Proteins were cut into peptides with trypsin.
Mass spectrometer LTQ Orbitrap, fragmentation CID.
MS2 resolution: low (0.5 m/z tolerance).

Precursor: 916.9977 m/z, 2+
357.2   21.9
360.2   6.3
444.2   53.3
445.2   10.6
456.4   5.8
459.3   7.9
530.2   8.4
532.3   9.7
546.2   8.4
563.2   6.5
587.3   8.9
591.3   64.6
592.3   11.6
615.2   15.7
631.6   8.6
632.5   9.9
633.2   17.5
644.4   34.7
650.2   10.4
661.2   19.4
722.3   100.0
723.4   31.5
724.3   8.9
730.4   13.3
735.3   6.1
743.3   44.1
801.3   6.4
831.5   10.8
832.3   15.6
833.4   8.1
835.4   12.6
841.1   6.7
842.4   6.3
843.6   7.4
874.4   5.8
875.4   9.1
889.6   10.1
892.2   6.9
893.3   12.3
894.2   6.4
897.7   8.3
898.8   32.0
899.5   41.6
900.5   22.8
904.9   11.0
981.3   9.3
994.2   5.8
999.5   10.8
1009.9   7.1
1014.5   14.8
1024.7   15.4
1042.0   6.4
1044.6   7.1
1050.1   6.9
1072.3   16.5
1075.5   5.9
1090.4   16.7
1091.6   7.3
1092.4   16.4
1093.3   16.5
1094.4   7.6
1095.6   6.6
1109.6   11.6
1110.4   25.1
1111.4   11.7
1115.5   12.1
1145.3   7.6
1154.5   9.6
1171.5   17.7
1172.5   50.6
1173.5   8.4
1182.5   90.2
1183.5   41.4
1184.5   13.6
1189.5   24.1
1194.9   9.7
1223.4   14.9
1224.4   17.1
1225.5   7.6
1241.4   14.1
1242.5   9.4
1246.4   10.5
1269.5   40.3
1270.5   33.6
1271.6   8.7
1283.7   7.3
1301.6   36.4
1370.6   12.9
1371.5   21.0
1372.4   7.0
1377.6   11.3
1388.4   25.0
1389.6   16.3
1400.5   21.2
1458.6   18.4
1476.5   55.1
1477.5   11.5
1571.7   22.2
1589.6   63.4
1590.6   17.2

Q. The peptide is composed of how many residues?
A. Residues: 18.

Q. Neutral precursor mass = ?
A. M = (m/z − 1.00728) × 2 = 1831.981 Da.

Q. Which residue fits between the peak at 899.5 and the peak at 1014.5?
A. Peak-to-peak difference 115.0; matches aspartate (D), residue mass 115.0.

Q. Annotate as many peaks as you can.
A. 357.2 [y3]; 456.4 [y4]; 587.3 [y5]; 644.4 [y6]; 743.3 [y7]; 842.4 [y8]; 899.5 [y9]; 1014.5 [y10]; 1115.5 [y11]; 1172.5 [y12]; 1301.6 [y13]; 1400.5 [y14]; 532.3 [b5]; 661.2 [b6]; 1090.4 [b11]; 1189.5 [b12]; 1246.4 [b13]; 1377.6 [b14]; 1476.5 [b15]; 1589.6 [b16]; 1154.5 [y12-H2O]; 1283.7 [y13-H2O]; 801.3 [b8-H2O]; 1072.3 [b11-H2O]; 1171.5 [b12-H2O]; 1458.6 [b15-H2O]; 1571.7 [b16-H2O]; 633.2 [a6]; 900.5 [y9 M+1]; 1173.5 [y12 M+1]; 1477.5 [b15 M+1]; 1590.6 [b16 M+1]

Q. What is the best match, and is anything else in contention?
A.
1. IGYVVEGTDGVVGMVLPK	0.99

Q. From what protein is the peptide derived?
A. Cupin type-1 domain-containing protein (KIW84_071598, A0A9D4ZW94, Pisum sativum), residues 60 to 77.

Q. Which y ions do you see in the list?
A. y3, y4, y5, y6, y7, y8, y9, y10, y11, y12, y13 and y14.

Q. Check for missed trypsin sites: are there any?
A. Zero.

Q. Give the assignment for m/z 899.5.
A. Peak m/z 899.5 -> y9: the last 9 residues (GVVGMVLPK), charge 1+.